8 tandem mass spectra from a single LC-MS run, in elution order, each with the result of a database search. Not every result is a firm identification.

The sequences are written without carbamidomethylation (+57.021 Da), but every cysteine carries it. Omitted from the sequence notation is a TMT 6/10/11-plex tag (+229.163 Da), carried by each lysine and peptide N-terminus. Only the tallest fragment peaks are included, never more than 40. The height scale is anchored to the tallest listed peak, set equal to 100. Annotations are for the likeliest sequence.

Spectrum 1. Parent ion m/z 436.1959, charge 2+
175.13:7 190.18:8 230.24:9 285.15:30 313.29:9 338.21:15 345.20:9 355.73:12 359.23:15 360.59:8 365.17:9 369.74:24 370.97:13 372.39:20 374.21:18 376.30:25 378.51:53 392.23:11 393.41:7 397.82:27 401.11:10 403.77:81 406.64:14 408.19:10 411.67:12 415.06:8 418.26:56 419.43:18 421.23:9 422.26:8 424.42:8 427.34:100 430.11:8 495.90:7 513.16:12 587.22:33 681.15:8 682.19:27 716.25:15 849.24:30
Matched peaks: no ion series assigned
Best hit: unknown

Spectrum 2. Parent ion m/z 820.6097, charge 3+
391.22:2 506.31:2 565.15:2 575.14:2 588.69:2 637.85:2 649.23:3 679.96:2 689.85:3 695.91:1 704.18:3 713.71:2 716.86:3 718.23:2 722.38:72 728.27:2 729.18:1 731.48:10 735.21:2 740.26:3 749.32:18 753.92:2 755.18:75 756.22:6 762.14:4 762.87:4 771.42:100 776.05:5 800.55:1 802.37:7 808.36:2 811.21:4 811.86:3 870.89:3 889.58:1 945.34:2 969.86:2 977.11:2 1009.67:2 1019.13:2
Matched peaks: no ion series assigned
Best hit: unidentified

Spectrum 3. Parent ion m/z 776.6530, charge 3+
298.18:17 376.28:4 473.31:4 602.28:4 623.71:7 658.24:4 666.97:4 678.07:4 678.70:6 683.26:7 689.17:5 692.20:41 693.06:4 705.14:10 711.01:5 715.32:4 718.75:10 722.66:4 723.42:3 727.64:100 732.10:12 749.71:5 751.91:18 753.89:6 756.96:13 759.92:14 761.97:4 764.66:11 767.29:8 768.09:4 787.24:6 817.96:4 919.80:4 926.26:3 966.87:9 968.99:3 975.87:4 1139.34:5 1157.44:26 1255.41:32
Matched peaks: 623.71 is b10++; 753.89 is b12++; 966.87 is b16-H2O++; 975.87 is b16++
Best hit: SGPTDDGEEEMEEDTVTNGS, probability 60% / something unlisted, probability 40%

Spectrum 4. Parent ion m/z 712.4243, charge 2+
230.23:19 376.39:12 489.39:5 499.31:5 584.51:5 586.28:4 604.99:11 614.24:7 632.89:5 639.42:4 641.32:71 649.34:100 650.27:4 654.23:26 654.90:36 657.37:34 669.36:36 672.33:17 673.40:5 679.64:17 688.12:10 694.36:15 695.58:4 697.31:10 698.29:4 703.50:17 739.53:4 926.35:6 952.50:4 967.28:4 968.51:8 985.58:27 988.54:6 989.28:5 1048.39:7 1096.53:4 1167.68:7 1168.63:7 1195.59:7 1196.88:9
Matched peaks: 376.39 is y1; 499.31 is b2; 586.28 is b3; 639.42 is b4-H2O; 654.23 is y3; 657.37 is b4; 669.36 is y4-H3PO4; 703.50 is prec-H2O++; 1048.39 is b7
Best hit: IRSALPT[+79.9663]K, probability 60% / LRT[+79.9663]SPALK, probability 20% / something unlisted, probability 20%

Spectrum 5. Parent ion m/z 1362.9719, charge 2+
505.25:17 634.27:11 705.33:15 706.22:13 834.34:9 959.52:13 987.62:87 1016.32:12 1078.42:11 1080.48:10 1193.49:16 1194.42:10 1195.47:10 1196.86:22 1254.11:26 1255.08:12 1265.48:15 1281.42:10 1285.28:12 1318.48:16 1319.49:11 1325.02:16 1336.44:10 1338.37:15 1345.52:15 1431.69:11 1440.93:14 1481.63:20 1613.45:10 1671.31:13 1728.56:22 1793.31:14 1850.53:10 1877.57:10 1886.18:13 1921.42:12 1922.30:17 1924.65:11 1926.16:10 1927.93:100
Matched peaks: no ion series assigned
Best hit: no reliable match

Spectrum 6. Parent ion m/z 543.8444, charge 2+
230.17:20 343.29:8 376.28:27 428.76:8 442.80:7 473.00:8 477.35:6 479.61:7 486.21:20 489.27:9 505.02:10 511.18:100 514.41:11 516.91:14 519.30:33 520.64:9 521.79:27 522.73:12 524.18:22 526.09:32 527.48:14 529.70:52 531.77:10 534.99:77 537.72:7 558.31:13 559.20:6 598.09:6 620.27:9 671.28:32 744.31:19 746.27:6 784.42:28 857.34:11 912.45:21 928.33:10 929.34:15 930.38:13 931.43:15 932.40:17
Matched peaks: 343.29 is b1; 534.99 is prec-H2O++; 558.31 is b3; 559.20 is b3 isotope; 671.28 is b4; 744.31 is y6; 784.42 is b5; 912.45 is b6
Best hit: LNTLLQR, probability 50% / something unlisted, probability 50%

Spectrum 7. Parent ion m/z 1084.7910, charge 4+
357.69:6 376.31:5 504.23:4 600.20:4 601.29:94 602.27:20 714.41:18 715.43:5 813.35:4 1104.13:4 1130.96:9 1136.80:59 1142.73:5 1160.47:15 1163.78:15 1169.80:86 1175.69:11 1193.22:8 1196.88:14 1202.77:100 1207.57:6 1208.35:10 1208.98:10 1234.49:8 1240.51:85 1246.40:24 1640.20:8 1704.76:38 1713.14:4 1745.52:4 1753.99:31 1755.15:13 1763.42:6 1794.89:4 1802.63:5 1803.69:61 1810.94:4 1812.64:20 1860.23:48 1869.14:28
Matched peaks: no ion series assigned
Best hit: no reliable match

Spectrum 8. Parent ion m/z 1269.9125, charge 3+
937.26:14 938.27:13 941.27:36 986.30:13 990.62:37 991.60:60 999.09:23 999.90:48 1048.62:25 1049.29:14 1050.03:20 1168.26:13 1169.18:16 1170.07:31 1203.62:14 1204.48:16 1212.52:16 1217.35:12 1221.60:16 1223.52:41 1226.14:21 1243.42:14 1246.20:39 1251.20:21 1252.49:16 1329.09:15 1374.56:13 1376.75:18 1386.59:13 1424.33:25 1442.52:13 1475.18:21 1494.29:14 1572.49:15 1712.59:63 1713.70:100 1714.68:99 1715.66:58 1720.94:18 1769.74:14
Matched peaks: 937.26 is y9; 999.09 is b14++; 999.90 is b15-H3PO4++; 1048.62 is b15++; 1169.18 is y21++; 1203.62 is b8; 1252.49 is y22++; 1386.59 is b21++; 1712.59 is y16; 1713.70 is b12-H2O; 1714.68 is b12-H2O isotope
Best hit: EVSFYQGYTS[+79.9663]PYQHVPGYIDMVSTFGSGEPR, probability 45% / EVS[+79.9663]FYQGYTSPYQHVPGYIDMVSTFGSGEPR, probability 5% / EVSFYQGYT[+79.9663]SPYQHVPGYIDMVSTFGSGEPR, probability 5% / something unlisted, probability 45%

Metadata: Organism: Homo sapiens. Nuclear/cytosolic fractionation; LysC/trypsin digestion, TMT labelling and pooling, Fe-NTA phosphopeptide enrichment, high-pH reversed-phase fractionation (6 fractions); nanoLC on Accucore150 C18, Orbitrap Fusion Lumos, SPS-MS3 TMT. The sample: strain: HEK293T; material: cells; extract: phosphopeptide enrichment (Fe-NTA); fraction: 1. Proteolytic enzyme: trypsin. Run on Orbitrap Fusion Lumos, fragmented with CID. Fragment m/z values are accurate only to about 0.5.